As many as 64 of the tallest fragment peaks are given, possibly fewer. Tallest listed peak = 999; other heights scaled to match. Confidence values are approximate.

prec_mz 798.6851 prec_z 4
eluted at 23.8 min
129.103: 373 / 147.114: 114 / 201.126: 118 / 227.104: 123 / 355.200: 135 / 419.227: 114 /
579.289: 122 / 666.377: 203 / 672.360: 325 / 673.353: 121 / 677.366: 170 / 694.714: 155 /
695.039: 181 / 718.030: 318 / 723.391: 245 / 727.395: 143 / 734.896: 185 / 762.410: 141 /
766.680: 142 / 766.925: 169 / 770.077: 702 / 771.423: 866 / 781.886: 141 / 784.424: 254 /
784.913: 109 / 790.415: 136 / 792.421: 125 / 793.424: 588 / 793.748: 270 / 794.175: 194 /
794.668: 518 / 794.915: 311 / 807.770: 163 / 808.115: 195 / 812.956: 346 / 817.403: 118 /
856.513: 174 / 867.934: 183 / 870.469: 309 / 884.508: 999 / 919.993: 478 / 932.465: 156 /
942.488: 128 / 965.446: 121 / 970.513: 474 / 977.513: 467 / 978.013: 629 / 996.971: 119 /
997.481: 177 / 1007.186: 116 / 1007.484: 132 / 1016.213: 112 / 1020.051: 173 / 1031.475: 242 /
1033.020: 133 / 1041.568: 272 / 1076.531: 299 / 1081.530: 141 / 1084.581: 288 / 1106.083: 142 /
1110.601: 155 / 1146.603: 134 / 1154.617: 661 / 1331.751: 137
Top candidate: ERIMAAVLPEKDVDGVHPVNRGYILSGQK
How sure: 0.90
Calculated mass: 3190.6921 Da
Matched intensity: 59%
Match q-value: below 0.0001
Protein match: Bifunctional protein FolD (folD, A0A8S0WGR9)
Location: 106-134
Species: Acididesulfobacillus acetoxydans
Precursor neutral mass: 3190.711 Da
Identified fragments: 129.103 y1-H2O+, 147.114 y1+, 201.126 LS internal, 227.104 PE internal, 355.200 PEK internal, 419.227 y4+, 666.377 y12++, 672.360 b6+, 677.366 b12++, 694.714 y19+++, 727.395 y27++++, 770.077 y21+++, 771.423 b7+, 784.424 b14++, 794.175 parent-H2O++++, 807.770 y22+++, 812.956 y15++, 856.513 a8+, 870.469 y16++, 884.508 b8+, 919.993 y17++, 970.513 b18-H2O++, 977.513 y18++, 978.013 y18++ iso1, 1020.051 b19-H2O++, 1041.568 y19++, 1106.083 y20++, 1110.601 b10+, 1154.617 y21++, 1331.751 y12+

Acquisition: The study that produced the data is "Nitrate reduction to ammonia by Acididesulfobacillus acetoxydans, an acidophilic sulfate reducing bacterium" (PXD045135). Sample source (organism): Acididesulfobacillus acetoxydans. Conditions of this sample: strain: DSM 29876; material: cells; medium: anoxic basal medium with glycerol and yeast extract; time: mid-exponential phase; treatment: sulfate as electron acceptor (20 mM sulfate). Digestion protease: trypsin. Acquisition: HCD on Orbitrap Exploris 480.